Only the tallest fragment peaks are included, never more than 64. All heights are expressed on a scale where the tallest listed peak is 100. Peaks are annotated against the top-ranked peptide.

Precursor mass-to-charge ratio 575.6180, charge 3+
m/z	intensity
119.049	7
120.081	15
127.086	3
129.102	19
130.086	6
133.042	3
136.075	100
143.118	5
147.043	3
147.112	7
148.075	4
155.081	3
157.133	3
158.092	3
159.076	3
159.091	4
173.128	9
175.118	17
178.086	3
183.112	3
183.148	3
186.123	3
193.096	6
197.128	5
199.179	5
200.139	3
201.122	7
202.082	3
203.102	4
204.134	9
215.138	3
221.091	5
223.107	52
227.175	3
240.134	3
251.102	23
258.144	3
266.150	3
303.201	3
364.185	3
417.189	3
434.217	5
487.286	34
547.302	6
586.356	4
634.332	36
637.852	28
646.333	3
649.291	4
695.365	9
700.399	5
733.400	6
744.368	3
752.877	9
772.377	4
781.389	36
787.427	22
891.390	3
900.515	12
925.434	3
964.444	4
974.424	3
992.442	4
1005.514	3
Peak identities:
136.075 → Imm-Y
634.332 → y5
781.389 → y14++
637.852 → y11++
175.118 → y1
695.365 → y12++
173.128 → int TV-CO
752.877 → y13++
201.122 → int TV
193.096 → a2
547.302 → y4
733.400 → y6
434.217 → y3
221.091 → b2
992.442 → b9
772.377 → y14-H2O++
964.444 → a9
417.189 → y3-NH3
133.042 → Imm-C(cam)
1005.514 → y9
183.112 → int TV-H2O
744.368 → y13-NH3++
158.092 → y1-NH3
974.424 → b9-H2O
891.390 → b8
Proposed peptide: YGDDLRGNTVSLC[Carbamidomethyl]VR
Certainty: 99%
Formula: C71H117N23O25S
Error: +0.6 ppm
Share of listed intensity explained: 51%
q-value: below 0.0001
Protein: ferredoxin--NADP(+) reductase (PHATRDRAFT_15777, B7G9T8)
Observed mass: 1723.832 Da
Residues the ladder does not order: L5-R6, G7-N8, C13-V14

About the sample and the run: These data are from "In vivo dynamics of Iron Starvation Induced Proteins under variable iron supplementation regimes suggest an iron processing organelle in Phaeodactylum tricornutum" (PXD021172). Biological source: Phaeodactylum tricornutum. Peptides were generated by digestion with trypsin. The peptides were measured on Q Exactive Plus.